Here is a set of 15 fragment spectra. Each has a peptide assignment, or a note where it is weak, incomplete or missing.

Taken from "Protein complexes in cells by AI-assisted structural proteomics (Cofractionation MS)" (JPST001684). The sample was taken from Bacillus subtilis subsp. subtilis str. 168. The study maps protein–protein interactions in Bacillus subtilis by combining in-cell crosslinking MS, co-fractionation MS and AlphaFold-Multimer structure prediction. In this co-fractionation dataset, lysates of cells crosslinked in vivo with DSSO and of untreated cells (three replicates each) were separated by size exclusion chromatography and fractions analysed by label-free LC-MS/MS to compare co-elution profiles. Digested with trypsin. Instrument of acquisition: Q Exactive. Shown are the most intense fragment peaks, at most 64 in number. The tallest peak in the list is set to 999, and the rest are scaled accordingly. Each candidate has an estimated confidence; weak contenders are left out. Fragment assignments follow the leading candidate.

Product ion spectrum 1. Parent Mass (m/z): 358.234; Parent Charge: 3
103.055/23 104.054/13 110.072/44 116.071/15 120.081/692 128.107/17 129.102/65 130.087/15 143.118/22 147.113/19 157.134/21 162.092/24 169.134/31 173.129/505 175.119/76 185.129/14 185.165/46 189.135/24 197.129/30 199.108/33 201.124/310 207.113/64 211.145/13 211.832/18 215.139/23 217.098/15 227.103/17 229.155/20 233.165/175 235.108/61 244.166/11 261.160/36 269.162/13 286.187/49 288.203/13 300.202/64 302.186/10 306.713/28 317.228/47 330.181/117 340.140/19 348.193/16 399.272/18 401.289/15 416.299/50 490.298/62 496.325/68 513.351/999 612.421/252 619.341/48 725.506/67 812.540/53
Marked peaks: F immonium (120.081); internal-VP-CO (169.134); internal-SI-CO (173.129); y1+ (175.119); internal-VP (197.129); internal-SI (201.124); internal-FS-CO (207.113); internal-FS-H2O (217.098); a2+ (233.165); internal-FS (235.108); b2+ (261.160); y2-NH3+ (300.202); y5++ (306.713); y2+ (317.228); b3-H2O+ (330.181); b3+ (348.193); y3-NH3+ (399.272); y3+ (416.299); y4-NH3+ (496.325); y4+ (513.351); y5+ (612.421); y6+ (725.506); y7+ (812.540)
Assignment: LFSIVPVK[+14.0157]R (prob. 0.60) / LFSIVPVKR[+14.0157] (prob. 0.30)
The fragments leave the site open.
From protein: Succinate dehydrogenase flavoprotein subunit (sdhA, P08065)

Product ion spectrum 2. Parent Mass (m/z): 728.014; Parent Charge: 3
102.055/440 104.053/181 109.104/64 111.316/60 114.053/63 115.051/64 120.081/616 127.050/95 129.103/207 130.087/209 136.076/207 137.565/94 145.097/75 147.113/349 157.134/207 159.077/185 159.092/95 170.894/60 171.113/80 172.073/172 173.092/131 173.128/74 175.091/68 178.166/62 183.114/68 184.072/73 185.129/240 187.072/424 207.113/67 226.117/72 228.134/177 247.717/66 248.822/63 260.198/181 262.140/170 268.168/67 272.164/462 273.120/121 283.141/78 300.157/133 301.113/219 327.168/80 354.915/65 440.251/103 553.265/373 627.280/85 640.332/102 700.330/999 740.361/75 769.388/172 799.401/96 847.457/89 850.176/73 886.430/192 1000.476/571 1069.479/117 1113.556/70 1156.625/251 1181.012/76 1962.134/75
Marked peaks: E immonium (102.055); b2+ (115.051); F immonium (120.081); y1-H2O+ (129.103); y1-NH3+ (130.087); y1+ (147.113); internal-AL-CO (157.134); internal-TG (159.077); b3+ (172.073); internal-AL (185.129); internal-GE (187.072); internal-IN (228.134); y2+ (262.140); a4+ (273.120); b4+ (301.113); internal-PTGA (327.168); internal-PTGAL (440.251); y5+ (553.265); b8+ (627.280); y6+ (700.330); b9+ (740.361); y14-H2O++ (769.388); y7+ (799.401); y8+ (886.430); y9+ (1000.476); b12+ (1069.479); y10+ (1113.556)
Assignment: GGGEPTGALAEEINSVFGSFDK (prob. 0.99)
Modified residues: none
Monoisotopic mass: 2181.0226 Da
Matched intensity: 66%
Cleavages seen: 13 of 21
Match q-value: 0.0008
From protein: Superoxide dismutase [Mn] (sodA, P54375)
Stretches of unproven order: P5-A8, A10-E12, G18-F20

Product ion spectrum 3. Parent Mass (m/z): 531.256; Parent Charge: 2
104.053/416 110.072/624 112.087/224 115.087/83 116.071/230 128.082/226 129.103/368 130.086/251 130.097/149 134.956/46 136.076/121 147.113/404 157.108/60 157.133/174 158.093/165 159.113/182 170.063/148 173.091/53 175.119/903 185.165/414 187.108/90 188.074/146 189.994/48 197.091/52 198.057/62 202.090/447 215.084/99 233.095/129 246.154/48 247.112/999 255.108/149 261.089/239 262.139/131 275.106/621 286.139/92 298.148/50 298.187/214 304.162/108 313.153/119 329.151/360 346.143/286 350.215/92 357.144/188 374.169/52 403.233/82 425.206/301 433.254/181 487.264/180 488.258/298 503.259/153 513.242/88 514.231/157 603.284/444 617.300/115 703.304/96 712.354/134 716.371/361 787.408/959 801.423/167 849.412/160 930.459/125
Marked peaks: M immonium (104.053); R-NH3 immonium (112.087); y1-H2O+ (157.108); y1-NH3+ (158.093); y1+ (175.119); y2+ (246.154); a2+ (247.112); b2+ (275.106); b3+ (346.143); y4+ (488.258); y5+ (603.284); y6+ (716.371); y7+ (787.408); y8+ (930.459)
Assignment: ME[+14.0157]AIDQNAR (prob. 0.90)
Modified residues: methylation on E2
Monoisotopic mass: 1060.4971 Da
Matched intensity: 42%
Cleavages seen: 7 of 8
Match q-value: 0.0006
From protein: Cystathionine gamma-lyase (mccB, O05394)
Stretches of unproven order: Q6-N7

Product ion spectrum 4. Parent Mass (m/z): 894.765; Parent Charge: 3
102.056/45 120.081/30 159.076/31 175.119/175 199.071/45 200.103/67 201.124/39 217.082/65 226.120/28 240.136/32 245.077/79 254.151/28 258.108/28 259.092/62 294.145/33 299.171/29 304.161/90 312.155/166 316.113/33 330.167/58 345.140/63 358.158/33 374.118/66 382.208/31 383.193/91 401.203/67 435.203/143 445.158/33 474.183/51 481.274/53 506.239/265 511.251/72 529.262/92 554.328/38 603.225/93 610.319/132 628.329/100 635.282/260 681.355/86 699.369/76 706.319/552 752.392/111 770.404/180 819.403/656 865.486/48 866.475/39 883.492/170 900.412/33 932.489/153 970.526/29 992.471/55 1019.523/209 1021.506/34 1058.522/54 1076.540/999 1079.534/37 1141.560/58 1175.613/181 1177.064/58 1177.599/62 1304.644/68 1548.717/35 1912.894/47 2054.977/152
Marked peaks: a1+ (102.056); internal-SA (159.076); y1+ (175.119); b2-H2O+ (199.071); internal-AQ (200.103); internal-SI (201.124); b2+ (217.082); internal-EE (259.092); internal-AQV (299.171); y2+ (304.161); b3-H2O+ (312.155); b3+ (330.167); b4-H2O+ (383.193); b4+ (401.203); y3+ (435.203); y4+ (506.239); b5-H2O+ (511.251); b5+ (529.262); b6-H2O+ (610.319); b6+ (628.329); y5+ (635.282); b7-H2O+ (681.355); b7+ (699.369); y6+ (706.319); b8-H2O+ (752.392); b8+ (770.404); y7+ (819.403); b9-H2O+ (865.486); b9+ (883.492); y17++ (900.412); y8+ (932.489); b10+ (970.526); y19++ (992.471); y9+ (1019.523); y10-H2O+ (1058.522); y10+ (1076.540); y22++ (1141.560); y11+ (1175.613); y23++ (1177.064); y12+ (1304.644); y18+ (1912.894); y20+ (2054.977)
Assignment: ESIAQVAAISAADEEVGSLIAEAMER, carrying a sodium ion in place of a proton (+21.982 Da) at an undetermined site (prob. 0.90)

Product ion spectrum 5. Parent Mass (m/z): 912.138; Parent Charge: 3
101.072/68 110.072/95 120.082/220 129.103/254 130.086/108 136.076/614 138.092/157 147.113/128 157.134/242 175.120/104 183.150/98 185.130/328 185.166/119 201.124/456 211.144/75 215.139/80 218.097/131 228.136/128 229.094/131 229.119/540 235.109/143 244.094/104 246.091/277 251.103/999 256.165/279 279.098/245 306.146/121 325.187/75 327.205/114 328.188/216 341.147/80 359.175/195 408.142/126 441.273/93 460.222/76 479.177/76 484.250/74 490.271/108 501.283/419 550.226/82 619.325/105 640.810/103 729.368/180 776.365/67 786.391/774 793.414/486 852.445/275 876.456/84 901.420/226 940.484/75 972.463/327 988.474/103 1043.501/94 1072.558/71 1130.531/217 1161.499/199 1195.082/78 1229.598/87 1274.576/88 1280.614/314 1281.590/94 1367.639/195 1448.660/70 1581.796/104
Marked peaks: Q immonium (101.072); F immonium (120.082); y1-H2O+ (129.103); y1-NH3+ (130.086); Y immonium (136.076); y1+ (147.113); a2+ (201.124); b2+ (229.119); internal-VLN (327.205); b3+ (328.188); internal-PDQ (341.147); b4+ (441.273); y11++ (640.810); y7+ (793.414); y8+ (940.484); y21-NH3++ (1195.082); y11+ (1280.614); y12+ (1367.639); y14+ (1581.796)
Assignment: DIVLNEQLQVTLSPDQFPELSGYK with an M+1 precursor (prob. 0.85)
Modified residues: none
Monoisotopic mass: 2732.3909 Da
Matched intensity: 34%
Cleavages seen: 9 of 23
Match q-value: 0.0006
From protein: Peptidase T (pepT, P55179)
Stretches of unproven order: D1-I2, N5-V10, T11-L12, P14-Q16, P18-Y23

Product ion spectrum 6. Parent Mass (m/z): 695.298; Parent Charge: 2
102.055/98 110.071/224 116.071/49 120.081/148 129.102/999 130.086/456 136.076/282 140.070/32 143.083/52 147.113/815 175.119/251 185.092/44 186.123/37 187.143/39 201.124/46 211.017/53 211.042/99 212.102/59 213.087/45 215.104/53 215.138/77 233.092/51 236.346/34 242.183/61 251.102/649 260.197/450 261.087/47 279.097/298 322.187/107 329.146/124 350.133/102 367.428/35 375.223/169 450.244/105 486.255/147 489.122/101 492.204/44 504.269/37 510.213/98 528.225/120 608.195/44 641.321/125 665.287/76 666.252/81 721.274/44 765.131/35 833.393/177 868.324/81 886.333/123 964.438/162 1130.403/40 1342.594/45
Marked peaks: E immonium (102.055); H immonium (110.071); F immonium (120.081); y1-H2O+ (129.102); y1-NH3+ (130.086); Y immonium (136.076); y1+ (147.113); a2+ (251.102); y2+ (260.197); b2-H2O+ (261.087); b2+ (279.097); b3+ (350.133); y3+ (375.223); y4-H2O+ (486.255); b4+ (489.122); y4+ (504.269); y5+ (641.321); b7-H2O+ (868.324); b7+ (886.333); b9+ (1130.403)
Assignment: DYADFLHEDLK + an aluminium ion in place of three protons (+23.958 Da) (site open) (prob. 0.90)
From protein: Small ribosomal subunit protein uS3 (rpsC, P21465)

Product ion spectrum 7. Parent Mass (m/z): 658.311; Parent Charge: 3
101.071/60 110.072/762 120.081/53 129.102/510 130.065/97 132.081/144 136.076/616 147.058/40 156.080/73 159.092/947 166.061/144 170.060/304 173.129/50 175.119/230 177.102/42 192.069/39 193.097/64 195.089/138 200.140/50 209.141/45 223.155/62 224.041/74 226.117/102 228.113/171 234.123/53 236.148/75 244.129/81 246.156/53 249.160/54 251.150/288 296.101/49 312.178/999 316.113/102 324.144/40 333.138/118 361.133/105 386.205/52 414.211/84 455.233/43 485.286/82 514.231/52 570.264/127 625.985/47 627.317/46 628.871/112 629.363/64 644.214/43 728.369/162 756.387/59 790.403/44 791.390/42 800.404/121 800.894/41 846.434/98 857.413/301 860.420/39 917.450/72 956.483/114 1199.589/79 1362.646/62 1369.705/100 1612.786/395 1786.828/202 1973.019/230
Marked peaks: H immonium (110.072); W immonium (159.092); y1+ (175.119); internal-DK (244.129); y2+ (312.178); a2+ (333.138); b2+ (361.133); y4+ (514.231); y5+ (627.317); b6-NH3+ (644.214); y6+ (728.369); y7+ (857.413); y8+ (956.483); y10+ (1199.589); y12+ (1369.705); y15+ (1612.786); y16+ (1786.828)
Assignment: WC[+71.0371]GAN[+0.9840]GIDKVETLSDHR (prob. 0.80)

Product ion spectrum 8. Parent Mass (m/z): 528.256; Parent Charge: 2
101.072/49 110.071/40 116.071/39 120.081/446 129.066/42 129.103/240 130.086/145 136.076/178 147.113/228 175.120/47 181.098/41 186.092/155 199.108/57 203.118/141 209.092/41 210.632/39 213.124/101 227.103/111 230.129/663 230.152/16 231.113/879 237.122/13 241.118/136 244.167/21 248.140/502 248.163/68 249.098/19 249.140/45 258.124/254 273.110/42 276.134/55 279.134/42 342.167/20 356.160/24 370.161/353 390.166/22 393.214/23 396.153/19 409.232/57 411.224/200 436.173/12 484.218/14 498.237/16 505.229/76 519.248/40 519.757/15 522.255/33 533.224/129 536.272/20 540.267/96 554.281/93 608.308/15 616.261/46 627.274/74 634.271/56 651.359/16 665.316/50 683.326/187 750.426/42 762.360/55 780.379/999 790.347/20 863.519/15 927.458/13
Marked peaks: a1+ (101.072); F immonium (120.081); y1-H2O+ (129.103); y1-NH3+ (130.086); Y immonium (136.076); y1+ (147.113); internal-PE[+14.0157]-CO (213.124); y2-H2O+ (230.152); internal-PE[+14.0157] (241.118); a2+ (248.140); y2+ (248.163); b2-H2O+ (258.124); internal-E[+14.0157]E (273.110); b2+ (276.134); y5++ (342.167); b3-NH3+ (356.160); internal-PE[+14.0157]E (370.161); y3-H2O+ (393.214); y3+ (411.224); internal-E[+14.0157]EY (436.173); b4-H2O+ (498.237); precursor-H2O++ (519.248); y4-H2O+ (522.255); internal-PE[+14.0157]EY (533.224); y4+ (540.267); b5-H2O+ (627.274); internal-PE[+14.0157]EYT (634.271); y5-H2O+ (665.316); y5+ (683.326); y6+ (780.379); b6-H2O+ (790.347)
Assignment: QFPE[+14.0157]EYTK (prob. 0.50) / QFPEE[+14.0157]YTK (prob. 0.40)
The fragments leave the site open.
From protein: Global transcriptional regulator CodY (codY, P39779)

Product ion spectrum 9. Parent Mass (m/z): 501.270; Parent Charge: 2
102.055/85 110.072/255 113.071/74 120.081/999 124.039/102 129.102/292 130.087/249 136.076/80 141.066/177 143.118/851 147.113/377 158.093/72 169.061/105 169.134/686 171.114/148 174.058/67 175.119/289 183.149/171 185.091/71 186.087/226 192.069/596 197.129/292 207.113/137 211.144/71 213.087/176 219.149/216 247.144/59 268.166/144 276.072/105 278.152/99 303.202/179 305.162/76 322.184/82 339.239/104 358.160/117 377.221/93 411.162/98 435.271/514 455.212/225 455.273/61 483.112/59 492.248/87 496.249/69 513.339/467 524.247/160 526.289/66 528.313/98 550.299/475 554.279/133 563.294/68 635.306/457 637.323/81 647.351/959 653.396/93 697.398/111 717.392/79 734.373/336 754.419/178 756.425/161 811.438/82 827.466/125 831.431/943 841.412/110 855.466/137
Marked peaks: y1-H2O+ (129.102); y1-NH3+ (130.087); a2+ (143.118); y1+ (147.113); b2+ (171.114); b3+ (268.166); y2+ (278.152); internal-VE[+14.0157]D (358.160); y3+ (377.221); internal-PVE[+14.0157]D (455.212); y4+ (492.248); internal-PVE[+14.0157]DV (554.279); y5+ (635.306); y6+ (734.373); y7+ (831.431)
Assignment: GLPVE[+14.0157]DVMK (prob. 0.85)
Modified residues: methylation on E5
Monoisotopic mass: 1000.5263 Da
Matched intensity: 32%
Cleavages seen: 7 of 8
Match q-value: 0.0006
From protein: Glutamyl-tRNA(Gln) amidotransferase subunit C (gatC, O06492)
Stretches of unproven order: G1-L2

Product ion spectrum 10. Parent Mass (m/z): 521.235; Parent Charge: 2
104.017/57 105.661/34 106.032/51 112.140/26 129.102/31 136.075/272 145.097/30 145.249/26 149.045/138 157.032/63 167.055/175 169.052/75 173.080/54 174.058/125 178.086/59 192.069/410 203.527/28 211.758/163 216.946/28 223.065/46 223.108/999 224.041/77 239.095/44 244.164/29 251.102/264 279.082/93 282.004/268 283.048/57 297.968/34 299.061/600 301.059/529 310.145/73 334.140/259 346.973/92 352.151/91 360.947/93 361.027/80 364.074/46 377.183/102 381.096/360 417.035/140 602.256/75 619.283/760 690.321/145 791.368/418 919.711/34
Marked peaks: Y immonium (136.075); a2+ (223.108); b2+ (251.102); y5++ (310.145); b3-H2O+ (334.140); b3+ (352.151); y5-NH3+ (602.256); y5+ (619.283); y6+ (690.321); y7+ (791.368)
Assignment: SYTAPYN[-17.0265]SR (prob. 0.35)

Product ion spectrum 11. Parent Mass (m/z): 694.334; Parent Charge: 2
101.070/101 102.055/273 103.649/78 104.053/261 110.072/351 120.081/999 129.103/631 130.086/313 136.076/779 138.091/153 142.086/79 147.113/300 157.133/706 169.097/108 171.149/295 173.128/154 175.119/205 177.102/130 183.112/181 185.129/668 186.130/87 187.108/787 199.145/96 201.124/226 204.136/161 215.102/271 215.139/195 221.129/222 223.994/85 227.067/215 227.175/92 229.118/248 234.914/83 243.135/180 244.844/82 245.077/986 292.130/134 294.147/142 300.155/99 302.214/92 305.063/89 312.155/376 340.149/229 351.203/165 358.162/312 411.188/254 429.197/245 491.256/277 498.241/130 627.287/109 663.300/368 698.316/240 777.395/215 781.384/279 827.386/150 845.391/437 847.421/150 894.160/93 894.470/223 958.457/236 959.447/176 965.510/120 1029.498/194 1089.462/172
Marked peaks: a1+ (102.055); M immonium (104.053); F immonium (120.081); y1-H2O+ (129.103); y1-NH3+ (130.086); y1+ (147.113); b2-H2O+ (227.067); b2+ (245.077); internal-DIA (300.155); b3-H2O+ (340.149); y3+ (351.203); b3+ (358.162); b4-H2O+ (411.188); b4+ (429.197); y4+ (498.241); y5+ (627.287); y6+ (698.316); y7-CH4SO+ (781.384); y7-H2O+ (827.386); y7+ (845.391); y8-CH4SO+ (894.470); y8+ (958.457); y9-CH4SO+ (965.510); y9+ (1029.498)
Assignment: EDIALFAEM[+15.9949]GFK with an M+1 precursor (prob. 0.99)
Modified residues: oxidation on M9
Monoisotopic mass: 1385.6537 Da
Matched intensity: 45%
Cleavages seen: 9 of 11
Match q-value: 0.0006
From protein: Aryl-phospho-beta-D-glucosidase BglH (bglH, P40740)
Stretches of unproven order: E1-D2, G10-F11

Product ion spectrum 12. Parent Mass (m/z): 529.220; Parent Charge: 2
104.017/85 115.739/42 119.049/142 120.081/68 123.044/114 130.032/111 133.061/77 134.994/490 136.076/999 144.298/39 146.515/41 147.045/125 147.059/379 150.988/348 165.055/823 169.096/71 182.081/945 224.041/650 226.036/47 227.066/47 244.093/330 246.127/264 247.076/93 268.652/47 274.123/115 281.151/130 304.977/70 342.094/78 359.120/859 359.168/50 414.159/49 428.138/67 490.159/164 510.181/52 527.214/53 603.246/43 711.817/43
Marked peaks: Y immonium (136.076); y1+ (182.081); b2-NH3+ (227.066); b2+ (244.093); internal-C[+71.0371]V-CO (246.127); internal-DM (247.076); internal-C[+71.0371]V (274.123); y2+ (281.151); b3-NH3+ (342.094); b3+ (359.120); b4+ (490.159); b5+ (603.246)
Assignment: DQDMIC[+71.0371]VY (prob. 0.90)
From protein: ATP synthase subunit alpha (atpA, P37808)

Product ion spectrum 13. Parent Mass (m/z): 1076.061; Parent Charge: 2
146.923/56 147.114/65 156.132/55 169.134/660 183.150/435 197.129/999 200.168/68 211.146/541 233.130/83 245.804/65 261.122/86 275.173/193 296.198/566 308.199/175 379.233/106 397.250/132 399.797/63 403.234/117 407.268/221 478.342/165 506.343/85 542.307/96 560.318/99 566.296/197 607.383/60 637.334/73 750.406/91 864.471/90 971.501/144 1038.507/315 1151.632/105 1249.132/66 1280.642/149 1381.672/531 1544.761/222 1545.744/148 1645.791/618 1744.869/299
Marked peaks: y1+ (147.114); internal-PV-CO (169.134); a2+ (183.150); internal-PV (197.129); b2+ (211.146); y3+ (275.173); internal-PVV (296.198); b3+ (308.199); internal-PVVT (397.250); y4+ (403.234); b4+ (407.268); a5+ (478.342); b5+ (506.343); y5+ (566.296); b6+ (607.383); y6+ (637.334); y7+ (750.406); y8+ (864.471); y9+ (1038.507); y11+ (1280.642); y12+ (1381.672); y13+ (1544.761); y14+ (1645.791); y15+ (1744.869)
Assignment: PLPVVTYTEIC[+71.0371]NLAYQGAK (prob. 0.90)
From protein: Aspartokinase 1 (dapG, Q04795)

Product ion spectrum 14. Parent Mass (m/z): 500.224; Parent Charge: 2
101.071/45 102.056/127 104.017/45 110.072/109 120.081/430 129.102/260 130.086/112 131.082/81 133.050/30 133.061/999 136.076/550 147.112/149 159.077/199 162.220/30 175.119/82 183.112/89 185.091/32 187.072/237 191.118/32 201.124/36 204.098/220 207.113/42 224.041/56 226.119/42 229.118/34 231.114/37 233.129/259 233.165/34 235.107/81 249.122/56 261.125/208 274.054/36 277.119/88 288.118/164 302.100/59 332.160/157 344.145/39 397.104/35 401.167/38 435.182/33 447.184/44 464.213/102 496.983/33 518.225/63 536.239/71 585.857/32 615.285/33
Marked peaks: E immonium (102.056); F immonium (120.081); a2+ (131.082); y1+ (133.061); Y immonium (136.076); b2+ (159.077); y2-NH3+ (187.072); y2+ (204.098); internal-YA-CO (207.113); internal-FT-H2O (231.114); internal-PY-CO (233.129); internal-YA (235.107); internal-FT (249.122); internal-PY (261.125); internal-EF (277.119); b3+ (288.118); internal-PYA (332.160); b4+ (435.182); y4-NH3+ (447.184); y4+ (464.213); b5-H2O+ (518.225); b5+ (536.239); b6-H2O+ (615.285)
Assignment: TGEFTPYAN (prob. 0.99)
Modified residues: none
Monoisotopic mass: 998.4345 Da
Matched intensity: 74%
Cleavages seen: 6 of 8
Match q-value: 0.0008
From protein: D-ribose pyranase (rbsD, P36946)
Stretches of unproven order: T1-G2, P6-Y7

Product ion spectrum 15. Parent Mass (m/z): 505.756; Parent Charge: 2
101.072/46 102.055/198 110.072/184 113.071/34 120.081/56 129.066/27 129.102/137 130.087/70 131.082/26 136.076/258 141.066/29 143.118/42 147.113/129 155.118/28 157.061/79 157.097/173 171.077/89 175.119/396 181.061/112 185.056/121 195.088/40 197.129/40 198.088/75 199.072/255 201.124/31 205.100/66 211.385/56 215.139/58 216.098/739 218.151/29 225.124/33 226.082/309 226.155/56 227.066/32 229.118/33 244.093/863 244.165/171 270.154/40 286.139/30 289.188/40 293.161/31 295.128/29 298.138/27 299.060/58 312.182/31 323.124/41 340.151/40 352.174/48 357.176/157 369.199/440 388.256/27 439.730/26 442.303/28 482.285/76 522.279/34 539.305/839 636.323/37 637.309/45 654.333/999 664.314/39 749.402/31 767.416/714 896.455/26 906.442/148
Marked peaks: E immonium (102.055); H immonium (110.072); y1+ (175.119); internal-GH (195.088); internal-ID-CO (201.124); a2+ (216.098); b2-H2O+ (226.082); b2-NH3+ (227.066); internal-ID (229.118); b2+ (244.093); y5++ (270.154); internal-IDG (286.139); y2+ (312.182); b3-NH3+ (340.151); y3-NH3+ (352.174); b3+ (357.176); y3+ (369.199); y8-H2O++ (439.730); y4+ (482.285); y5-NH3+ (522.279); y5+ (539.305); y6-H2O+ (636.323); y6-NH3+ (637.309); y6+ (654.333); y7-H2O+ (749.402); y7+ (767.416); y8+ (896.455)
Assignment: NEIDGIGHR (prob. 0.99)
Modified residues: none
Monoisotopic mass: 1009.4941 Da
Matched intensity: 70%
Cleavages seen: 8 of 8
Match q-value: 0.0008
From protein: Acetate kinase (ackA, P37877)
Stretches of unproven order: none